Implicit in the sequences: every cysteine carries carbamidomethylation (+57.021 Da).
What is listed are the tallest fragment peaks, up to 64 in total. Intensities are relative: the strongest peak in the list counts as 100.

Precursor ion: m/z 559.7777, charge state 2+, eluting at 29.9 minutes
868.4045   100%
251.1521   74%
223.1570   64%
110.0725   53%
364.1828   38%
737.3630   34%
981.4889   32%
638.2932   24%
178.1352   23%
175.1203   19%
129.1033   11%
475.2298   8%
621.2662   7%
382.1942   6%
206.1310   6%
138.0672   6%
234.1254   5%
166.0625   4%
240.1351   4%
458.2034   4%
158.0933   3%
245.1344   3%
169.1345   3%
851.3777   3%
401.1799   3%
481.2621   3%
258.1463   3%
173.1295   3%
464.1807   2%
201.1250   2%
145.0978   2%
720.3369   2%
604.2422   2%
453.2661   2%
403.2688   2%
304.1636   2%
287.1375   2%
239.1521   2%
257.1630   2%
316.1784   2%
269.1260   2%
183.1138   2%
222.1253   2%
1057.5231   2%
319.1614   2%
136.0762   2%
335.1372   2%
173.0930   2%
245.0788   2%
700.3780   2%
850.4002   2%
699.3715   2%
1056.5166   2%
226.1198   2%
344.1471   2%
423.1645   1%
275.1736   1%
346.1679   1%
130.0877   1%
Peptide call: HLMVYGNER (prob. 0.99)
Formula: C48H75N15O14S
Intensity explained: 82%
Source protein: Phosphatidylinositol-binding clathrin assembly protein (PICALM, Q13492)
Protein positions: 84-92
Protein's organism: Homo sapiens
Observed mass: 1117.541 Da
Ion assignments: 110.0725 imm H, 136.0762 imm Y, 158.0933 y1-NH3, 175.1203 y1, 223.1570 a2, 245.1344 LM internal, 251.1521 b2, 287.1375 y2-NH3, 304.1636 y2, 335.1372 YGN internal, 364.1828 b3-H2O, 382.1942 b3, 401.1799 y3-NH3, 453.2661 a4, 458.2034 y4-NH3, 464.1807 YGNE internal, 475.2298 y4, 481.2621 b4, 621.2662 y5-NH3, 638.2932 y5, 720.3369 y6-NH3, 737.3630 y6, 850.4002 y7-H2O, 851.3777 y7-NH3, 868.4045 y7, 981.4889 y8

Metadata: The sample derives from Homo sapiens. The fragments were produced by HCD.